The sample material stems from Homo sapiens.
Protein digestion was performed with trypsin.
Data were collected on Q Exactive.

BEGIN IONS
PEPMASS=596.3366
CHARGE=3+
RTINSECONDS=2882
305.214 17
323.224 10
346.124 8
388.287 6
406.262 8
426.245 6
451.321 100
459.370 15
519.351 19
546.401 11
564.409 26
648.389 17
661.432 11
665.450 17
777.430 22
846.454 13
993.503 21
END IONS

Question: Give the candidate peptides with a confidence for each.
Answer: [+304.2071]-TIEESEETLK[+304.2071]
Chance of being right: 99%

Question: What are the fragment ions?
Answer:
305.214,whole tag
346.124,internal EES
406.262,b1
451.321,y1
519.351,b2
564.409,y2
648.389,b3
665.450,y3
777.430,b4
846.454,b5-H2O
993.503,b6

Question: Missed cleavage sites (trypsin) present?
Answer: Zero missed sites.